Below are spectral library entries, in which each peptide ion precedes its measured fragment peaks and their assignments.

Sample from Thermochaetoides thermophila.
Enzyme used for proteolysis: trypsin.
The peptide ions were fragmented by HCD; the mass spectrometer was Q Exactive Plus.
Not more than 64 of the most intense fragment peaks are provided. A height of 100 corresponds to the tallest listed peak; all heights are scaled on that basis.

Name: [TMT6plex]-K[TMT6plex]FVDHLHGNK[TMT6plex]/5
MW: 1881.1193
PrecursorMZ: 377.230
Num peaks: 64
110.071 86 imm(H)
120.081 14 imm(F)
157.125 19
166.061 4
173.467 7
178.133 2
180.610 6
186.152 2
188.159 5
193.141 3
194.608 3
195.087 3 internal HG
216.144 2
223.082 6
223.155 11 internal HL-CO
229.166 2
230.170 81 intact tag
234.123 3
251.150 13 internal HL
253.092 11 internal DH
280.219 17
293.715 2
294.217 31 b1^2
308.171 3 internal LHG
310.114 2
313.243 5
323.202 14
323.452 12
327.704 27
327.955 16
330.269 4
334.703 2
342.702 8 y4^2
347.220 2
353.223 3
353.753 29
362.554 3 b5^3
366.176 5 internal DHL
367.751 28 b2^2
370.198 3
386.259 6
403.287 8
417.285 10 b3^2
425.799 5
430.300 3
432.311 2
438.806 7
473.290 7 y2-NH3
474.297 9
474.798 100 b4^2
490.318 12 y2
521.335 3
529.331 13 y3-H2O
530.311 3 y3-NH3
534.322 11 b5-H2O^2
542.831 4
543.328 35 b5^2
547.339 22 y3
577.371 2
585.872 4
599.870 7 b6^2
684.398 8 y4
791.464 6
948.590 6 b4
Confidence: near certain